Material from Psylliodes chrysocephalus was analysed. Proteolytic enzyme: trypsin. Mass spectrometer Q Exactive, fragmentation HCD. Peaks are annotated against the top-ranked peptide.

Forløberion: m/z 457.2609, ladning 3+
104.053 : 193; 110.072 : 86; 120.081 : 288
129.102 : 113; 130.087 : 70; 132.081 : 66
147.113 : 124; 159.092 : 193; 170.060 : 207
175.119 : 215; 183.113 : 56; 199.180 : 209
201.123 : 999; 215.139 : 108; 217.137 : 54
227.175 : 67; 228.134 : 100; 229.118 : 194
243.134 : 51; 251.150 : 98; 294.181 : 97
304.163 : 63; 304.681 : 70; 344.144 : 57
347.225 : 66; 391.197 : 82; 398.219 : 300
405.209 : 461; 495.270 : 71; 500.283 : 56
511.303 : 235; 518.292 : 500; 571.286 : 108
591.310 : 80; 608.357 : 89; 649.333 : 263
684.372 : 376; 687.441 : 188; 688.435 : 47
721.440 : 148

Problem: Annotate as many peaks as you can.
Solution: 175.119 is y1 +R | 304.163 is y2 +E | 405.209 is y3 +T | 518.292 is y4 +L | 649.333 is y5 +M | 398.219 is b3 +FLH | 511.303 is b4 +I | 608.357 is b5 +P | 304.681 is b5(2+) | 721.440 is b6 +L | 500.283 is y4-18 | 215.139 is internal LT | 251.150 is internal LH | 104.053 is imm M | 110.072 is imm H | 120.081 is imm F

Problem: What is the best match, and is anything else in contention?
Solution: {"FLHIPLMLTER": "99%"}

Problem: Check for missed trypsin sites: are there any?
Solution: No missed cleavages.

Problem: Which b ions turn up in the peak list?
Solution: b3, b4, b5 and b6.